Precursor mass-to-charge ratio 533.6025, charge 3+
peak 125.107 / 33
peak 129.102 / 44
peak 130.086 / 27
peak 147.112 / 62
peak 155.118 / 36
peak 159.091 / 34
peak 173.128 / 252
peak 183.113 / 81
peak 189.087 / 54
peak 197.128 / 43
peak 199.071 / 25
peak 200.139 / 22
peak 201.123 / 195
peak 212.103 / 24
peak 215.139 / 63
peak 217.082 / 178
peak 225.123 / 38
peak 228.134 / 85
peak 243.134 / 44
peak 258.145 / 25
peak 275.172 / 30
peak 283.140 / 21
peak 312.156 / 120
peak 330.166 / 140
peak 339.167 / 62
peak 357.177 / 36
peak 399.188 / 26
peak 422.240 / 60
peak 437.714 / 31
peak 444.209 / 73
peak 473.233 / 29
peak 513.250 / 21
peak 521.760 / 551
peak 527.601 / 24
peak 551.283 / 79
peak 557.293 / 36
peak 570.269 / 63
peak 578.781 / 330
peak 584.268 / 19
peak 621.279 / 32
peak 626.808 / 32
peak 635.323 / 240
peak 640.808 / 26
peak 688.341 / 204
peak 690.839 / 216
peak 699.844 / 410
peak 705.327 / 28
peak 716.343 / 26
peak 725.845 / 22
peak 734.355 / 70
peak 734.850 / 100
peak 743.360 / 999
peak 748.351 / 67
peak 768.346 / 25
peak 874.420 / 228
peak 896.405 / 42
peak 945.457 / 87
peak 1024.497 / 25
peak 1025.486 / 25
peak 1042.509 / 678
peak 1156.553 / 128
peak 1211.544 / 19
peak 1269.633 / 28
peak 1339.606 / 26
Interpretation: LSELNPAWHEFQK, 99%
Mods: none; Molecular formula: C74H107N19O21; Calculated mass: 1597.7889 Da; Share of listed intensity explained: 94%; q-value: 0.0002; Residues the ladder does not order: none
Assignments:
peak 125.107 / 33 "unassigned"
peak 129.102 / 44 "y1-H2O"
peak 130.086 / 27 "y1-NH3"
peak 147.112 / 62 "y1"
peak 155.118 / 36 "unassigned"
peak 159.091 / 34 "imm(W)"
peak 173.128 / 252 "a2"
peak 183.113 / 81 "b2-H2O"
peak 189.087 / 54 "SE-CO internal"
peak 197.128 / 43 "unassigned"
peak 199.071 / 25 "SE-H2O internal"
peak 200.139 / 22 "LN-CO internal"
peak 201.123 / 195 "b2"
peak 212.103 / 24 "NP internal"
peak 215.139 / 63 "EL-CO internal"
peak 217.082 / 178 "SE internal"
peak 225.123 / 38 "EL-H2O internal"
peak 228.134 / 85 "LN internal"
peak 243.134 / 44 "EL internal"
peak 258.145 / 25 "y2-NH3"
peak 275.172 / 30 "y2"
peak 283.140 / 21 "NPA internal"
peak 312.156 / 120 "b3-H2O"
peak 330.166 / 140 "b3"
peak 339.167 / 62 "ELN-H2O internal"
peak 357.177 / 36 "ELN internal"
peak 399.188 / 26 "unassigned"
peak 422.240 / 60 "y3"
peak 437.714 / 31 "y6²⁺"
peak 444.209 / 73 "SELN internal"
peak 473.233 / 29 "y7²⁺"
peak 513.250 / 21 "y8-NH3²⁺"
peak 521.760 / 551 "y8²⁺"
peak 527.601 / 24 "parent-H2O³⁺"
peak 551.283 / 79 "y4"
peak 557.293 / 36 "b5"
peak 570.269 / 63 "y9-NH3²⁺"
peak 578.781 / 330 "y9²⁺"
peak 584.268 / 19 "unassigned"
peak 621.279 / 32 "PAWHE internal"
peak 626.808 / 32 "y10-NH3²⁺"
peak 635.323 / 240 "y10²⁺"
peak 640.808 / 26 "unassigned"
peak 688.341 / 204 "y5"
peak 690.839 / 216 "y11-H2O²⁺"
peak 699.844 / 410 "y11²⁺"
peak 705.327 / 28 "unassigned"
peak 716.343 / 26 "unassigned"
peak 725.845 / 22 "unassigned"
peak 734.355 / 70 "y12-H2O²⁺"
peak 734.850 / 100 "y12-NH3²⁺"
peak 743.360 / 999 "y12²⁺"
peak 748.351 / 67 "unassigned"
peak 768.346 / 25 "PAWHEF internal"
peak 874.420 / 228 "y6"
peak 896.405 / 42 "unassigned"
peak 945.457 / 87 "y7"
peak 1024.497 / 25 "y8-H2O"
peak 1025.486 / 25 "y8-NH3"
peak 1042.509 / 678 "y8"
peak 1156.553 / 128 "y9"
peak 1211.544 / 19 "unassigned"
peak 1269.633 / 28 "y10"
peak 1339.606 / 26 "unassigned"

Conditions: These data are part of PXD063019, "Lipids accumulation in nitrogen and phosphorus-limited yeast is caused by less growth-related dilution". The study covers Yarrowia lipolytica and Rhodotorula toruloides. Recorded for this sample: strain: IFO0880; material: cells; method: label-free data-dependent acquisition, Orbitrap Fusion Lumos. The peptides come from proteins digested with trypsin. Ion dissociation was performed by HCD.